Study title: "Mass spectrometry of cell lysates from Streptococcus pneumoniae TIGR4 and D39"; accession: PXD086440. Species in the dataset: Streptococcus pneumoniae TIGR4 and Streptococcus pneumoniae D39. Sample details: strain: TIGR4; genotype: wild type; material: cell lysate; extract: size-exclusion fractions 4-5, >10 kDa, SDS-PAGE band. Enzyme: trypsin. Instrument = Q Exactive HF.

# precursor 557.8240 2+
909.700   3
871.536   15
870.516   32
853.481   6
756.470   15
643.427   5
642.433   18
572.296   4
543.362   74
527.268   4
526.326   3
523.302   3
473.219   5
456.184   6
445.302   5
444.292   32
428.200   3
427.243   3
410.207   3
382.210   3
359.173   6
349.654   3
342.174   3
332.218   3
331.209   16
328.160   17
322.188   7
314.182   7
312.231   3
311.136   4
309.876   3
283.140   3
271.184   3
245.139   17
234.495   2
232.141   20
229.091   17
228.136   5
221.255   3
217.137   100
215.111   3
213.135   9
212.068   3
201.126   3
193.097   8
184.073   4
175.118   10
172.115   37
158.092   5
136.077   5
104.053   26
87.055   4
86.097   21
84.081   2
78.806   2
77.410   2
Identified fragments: {"175.118": "y1+", "232.141": "y2+", "331.209": "y3+", "444.292": "y4+", "543.362": "y5+", "642.433": "y6+", "756.470": "y7+", "870.516": "y8+", "359.173": "b3+", "473.219": "b4+", "572.296": "b5+", "158.092": "y1-NH3+", "215.111": "y2-NH3+", "314.182": "y3-NH3+", "526.326": "y5-NH3+", "853.481": "y8-NH3+", "427.243": "y8-NH3++", "456.184": "b4-NH3+", "217.137": "a2+", "228.136": "internal IN", "312.231": "internal VVL", "328.160": "internal NNV", "86.097": "L/I immonium", "87.055": "N immonium", "104.053": "M immonium"}
Best candidate: MINNVVLVGR (prob. 99%)
Modified residues: none; Chemical formula: C48H87N15O13S; Precursor error: +0.5 ppm; Matched intensity: 70%; Bond coverage: 8 of 9; Protein: Single-stranded DNA-binding protein (ssb, P66854); Location: 1-10; Protein's organism: Streptococcus pneumoniae